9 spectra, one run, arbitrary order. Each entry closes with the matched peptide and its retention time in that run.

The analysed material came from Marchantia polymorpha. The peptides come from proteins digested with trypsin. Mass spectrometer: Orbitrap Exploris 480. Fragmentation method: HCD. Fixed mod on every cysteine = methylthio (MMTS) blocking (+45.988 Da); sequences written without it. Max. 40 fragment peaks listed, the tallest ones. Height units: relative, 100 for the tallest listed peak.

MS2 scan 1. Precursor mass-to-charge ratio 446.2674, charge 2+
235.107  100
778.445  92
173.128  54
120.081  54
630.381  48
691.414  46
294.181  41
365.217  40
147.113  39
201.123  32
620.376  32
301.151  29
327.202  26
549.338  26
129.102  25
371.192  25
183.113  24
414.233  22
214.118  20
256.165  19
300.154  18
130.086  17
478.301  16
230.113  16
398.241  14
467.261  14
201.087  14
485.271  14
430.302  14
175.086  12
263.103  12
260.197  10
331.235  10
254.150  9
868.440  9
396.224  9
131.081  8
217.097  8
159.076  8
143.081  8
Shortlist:
#1 ISAAALAFK, probability 99%
Peak annotations:
120.081,Imm-F
129.102,y1-H2O
130.086,y1-NH3
131.081,SA-CO internal
143.081,AA internal
147.113,y1
159.076,SA internal
173.128,a2
183.113,b2-H2O
201.123,b2
214.118,AAA internal
230.113,SAA internal
254.150,b3-H2O
256.165,AAL internal
294.181,y2
301.151,SAAA internal
327.202,AAAL internal
365.217,y3
396.224,b5-H2O
414.233,b5
478.301,y4
549.338,y5
620.376,y6
691.414,y7
778.445,y8
RT (min): 67.5

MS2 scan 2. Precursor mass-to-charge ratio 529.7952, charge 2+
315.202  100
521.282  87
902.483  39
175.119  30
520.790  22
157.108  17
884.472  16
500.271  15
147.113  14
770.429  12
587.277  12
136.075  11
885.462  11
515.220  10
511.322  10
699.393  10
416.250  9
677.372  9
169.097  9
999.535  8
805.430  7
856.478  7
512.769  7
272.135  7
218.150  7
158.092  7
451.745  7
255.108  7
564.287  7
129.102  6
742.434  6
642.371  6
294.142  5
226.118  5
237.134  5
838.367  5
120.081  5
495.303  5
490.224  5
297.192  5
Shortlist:
#1 RPQLFGANR, probability 99%
Peak annotations:
120.081,Imm-F
157.108,y1-H2O
158.092,y1-NH3
175.119,y1
226.118,PQ internal
237.134,b2-NH3
272.135,y2-NH3
451.745,y8 2+
495.303,b4
520.790,prec-H2O 2+
521.282,prec-NH3 2+
564.287,y5
642.371,b5
677.372,y6
699.393,b6
742.434,a7
770.429,b7
805.430,y7
856.478,a8
884.472,b8
885.462,y8-NH3
902.483,y8
Further peaks fit a co-eluting peptide: ADRGDPPEYPGEER, 3+, precursor 529.90. Ions: y4 490.224, b5 515.220, y5 587.277, b8 838.367
RT (min): 37.5

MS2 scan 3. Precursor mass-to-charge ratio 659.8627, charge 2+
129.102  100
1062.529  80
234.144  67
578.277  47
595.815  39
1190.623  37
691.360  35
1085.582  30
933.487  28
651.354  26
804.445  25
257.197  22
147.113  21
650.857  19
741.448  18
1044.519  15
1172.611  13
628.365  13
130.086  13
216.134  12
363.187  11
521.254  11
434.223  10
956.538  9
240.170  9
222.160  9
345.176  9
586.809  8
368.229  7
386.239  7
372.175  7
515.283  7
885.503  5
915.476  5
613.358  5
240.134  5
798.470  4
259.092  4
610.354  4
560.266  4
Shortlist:
#1 KKEELLGSAESK, probability 99%
Peak annotations:
129.102,y1-H2O
130.086,y1-NH3
147.113,y1
216.134,y2-H2O
234.144,y2
240.170,b2-NH3
257.197,b2
259.092,EE internal
345.176,y3-H2O
363.187,y3
368.229,b3-H2O
372.175,EEL internal
386.239,b3
434.223,y4
515.283,b4
521.254,y5
560.266,y6-H2O
578.277,y6
586.809,b11 2+
595.815,y11 2+
610.354,b5-H2O
628.365,b5
650.857,prec-H2O 2+
651.354,prec-NH3 2+
691.360,y7
741.448,b6
798.470,b7
804.445,y8
885.503,b8
915.476,y9-H2O
933.487,y9
956.538,b9
1044.519,y10-H2O
1062.529,y10
1085.582,b10
1172.611,b11
1190.623,y11
RT (min): 21.6

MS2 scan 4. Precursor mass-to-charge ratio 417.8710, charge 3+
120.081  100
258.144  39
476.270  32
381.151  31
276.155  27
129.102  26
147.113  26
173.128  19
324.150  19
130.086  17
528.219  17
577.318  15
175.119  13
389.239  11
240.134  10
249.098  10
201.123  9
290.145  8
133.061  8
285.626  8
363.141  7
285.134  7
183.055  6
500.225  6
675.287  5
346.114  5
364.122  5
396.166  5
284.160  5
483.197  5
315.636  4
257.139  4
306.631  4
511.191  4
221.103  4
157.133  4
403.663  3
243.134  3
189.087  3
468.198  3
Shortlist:
#1 DQHFFTSIEK, probability 99%
Peak annotations:
120.081,Imm-F
129.102,y1-H2O
130.086,y1-NH3
147.113,y1
173.128,SI-CO internal
189.087,TS internal
201.123,SI internal
243.134,IE internal
257.139,HF-CO internal
258.144,y2-H2O
276.155,y2
285.134,HF internal
363.141,b3-H2O
364.122,b3-NH3
381.151,b3
389.239,y3
476.270,y4
500.225,a4
511.191,b4-NH3
528.219,b4
577.318,y5
675.287,b5
RT (min): 62.1

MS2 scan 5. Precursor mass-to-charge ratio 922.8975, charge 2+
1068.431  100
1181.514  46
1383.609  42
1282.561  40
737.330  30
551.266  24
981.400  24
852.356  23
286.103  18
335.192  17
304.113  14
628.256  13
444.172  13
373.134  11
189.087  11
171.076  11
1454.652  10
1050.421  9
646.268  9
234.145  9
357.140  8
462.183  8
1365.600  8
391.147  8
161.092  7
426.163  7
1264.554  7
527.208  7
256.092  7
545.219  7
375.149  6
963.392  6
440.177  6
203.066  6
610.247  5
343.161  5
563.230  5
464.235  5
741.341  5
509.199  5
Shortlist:
#1 STDSATTLSEDGESETSK, probability 99%
Peak annotations:
161.092,a2
171.076,b2-H2O
189.087,b2
203.066,DS internal
234.145,y2
286.103,b3-H2O
304.113,b3
335.192,y3
373.134,b4-H2O
375.149,TDSA internal
391.147,b4
444.172,b5-H2O
462.183,b5
464.235,y4
545.219,b6-H2O
551.266,y5
563.230,b6
646.268,b7-H2O
737.330,y7
852.356,y8
963.392,y9-H2O
981.400,y9
1050.421,y10-H2O
1068.431,y10
1181.514,y11
1264.554,y12-H2O
1282.561,y12
1365.600,y13-H2O
1383.609,y13
1454.652,y14
RT (min): 42.0

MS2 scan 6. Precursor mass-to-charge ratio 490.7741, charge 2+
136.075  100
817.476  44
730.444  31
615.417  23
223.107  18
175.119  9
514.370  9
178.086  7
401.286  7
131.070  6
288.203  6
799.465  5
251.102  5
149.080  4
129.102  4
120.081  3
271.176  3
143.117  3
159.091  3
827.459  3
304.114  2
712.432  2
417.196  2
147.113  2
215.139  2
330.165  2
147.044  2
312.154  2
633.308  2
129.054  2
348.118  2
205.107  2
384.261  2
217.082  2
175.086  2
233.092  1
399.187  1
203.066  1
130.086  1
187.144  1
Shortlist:
#1 YSDTLILR, probability 99%
Peak annotations:
136.075,Imm-Y
175.119,y1
187.144,TL-CO internal
203.066,SD internal
215.139,TL internal
217.082,DT internal
223.107,a2
233.092,b2-H2O
251.102,b2
271.176,y2-NH3
288.203,y2
304.114,SDT internal
312.154,DTL-H2O internal
330.165,DTL internal
348.118,b3-H2O
384.261,y3-NH3
401.286,y3
417.196,SDTL internal
514.370,y4
615.417,y5
712.432,y6-H2O
730.444,y6
799.465,y7-H2O
817.476,y7
RT (min): 66.6

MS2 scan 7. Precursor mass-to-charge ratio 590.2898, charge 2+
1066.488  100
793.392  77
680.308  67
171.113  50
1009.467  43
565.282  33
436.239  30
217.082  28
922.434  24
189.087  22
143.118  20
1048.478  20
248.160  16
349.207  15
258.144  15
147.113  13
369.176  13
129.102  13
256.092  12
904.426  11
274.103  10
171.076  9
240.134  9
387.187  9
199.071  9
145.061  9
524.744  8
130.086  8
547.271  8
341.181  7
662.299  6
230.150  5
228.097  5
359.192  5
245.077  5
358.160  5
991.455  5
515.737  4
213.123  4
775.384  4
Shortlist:
#1 LGSELDESTTK, probability 99%
Peak annotations:
129.102,y1-H2O
130.086,y1-NH3
143.118,a2
145.061,GS internal
147.113,y1
171.076,ST-H2O internal
171.113,b2
189.087,ST internal
199.071,SE-H2O internal
217.082,SE internal
230.150,a3
240.134,b3-H2O
245.077,DE internal
248.160,y2
256.092,GSE-H2O internal
258.144,b3
274.103,GSE internal
349.207,y3
358.160,ELD internal
359.192,a4
369.176,b4-H2O
387.187,b4
436.239,y4
524.744,y10-H2O 2+
547.271,y5-H2O
565.282,y5
662.299,y6-H2O
680.308,y6
775.384,y7-H2O
793.392,y7
904.426,y8-H2O
922.434,y8
991.455,y9-H2O
1009.467,y9
1048.478,y10-H2O
1066.488,y10
RT (min): 37.9

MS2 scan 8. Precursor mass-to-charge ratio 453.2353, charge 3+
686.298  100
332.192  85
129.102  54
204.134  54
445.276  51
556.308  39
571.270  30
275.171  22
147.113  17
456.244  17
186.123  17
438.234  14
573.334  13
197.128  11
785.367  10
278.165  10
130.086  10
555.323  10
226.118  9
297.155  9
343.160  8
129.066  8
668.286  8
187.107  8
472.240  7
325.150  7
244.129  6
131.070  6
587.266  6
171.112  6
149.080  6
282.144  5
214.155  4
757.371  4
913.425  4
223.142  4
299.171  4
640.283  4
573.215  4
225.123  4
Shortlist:
#1 [+42.0106]-GDKLDDVQIGAGK, probability 99%
Peak annotations:
129.066,GA internal
129.102,y1-H2O
130.086,y1-NH3
147.113,y1
171.112,IG internal
186.123,y2-H2O
187.107,y2-NH3
204.134,y2
223.142,y5 2+
244.129,DK internal
275.171,y3
299.171,QIG internal
325.150,b3-H2O
332.192,y4
343.160,b3
438.234,b4-H2O
445.276,y5
456.244,b4
472.240,DKLD internal
556.308,y6-NH3
571.270,b5
573.334,y6
668.286,b6-H2O
686.298,b6
757.371,a7
785.367,b7
913.425,b8
RT (min): 62.1

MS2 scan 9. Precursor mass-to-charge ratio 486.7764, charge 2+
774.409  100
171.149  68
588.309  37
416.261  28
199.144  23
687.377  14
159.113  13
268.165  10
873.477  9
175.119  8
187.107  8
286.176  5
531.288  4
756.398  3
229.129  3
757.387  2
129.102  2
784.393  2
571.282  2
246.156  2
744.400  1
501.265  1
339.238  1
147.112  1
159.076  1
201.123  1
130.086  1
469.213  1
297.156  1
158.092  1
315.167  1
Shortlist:
#1 VVSVGDGIAR, probability 99%
Peak annotations:
158.092,y1-NH3
159.113,VS-CO internal
171.149,a2
175.119,y1
187.107,VS internal
199.144,b2
229.129,y2-NH3
246.156,y2
268.165,b3-H2O
286.176,b3
416.261,y4
531.288,y5
571.282,y6-NH3
588.309,y6
687.377,y7
756.398,y8-H2O
757.387,y8-NH3
774.409,y8
873.477,y9
RT (min): 46.7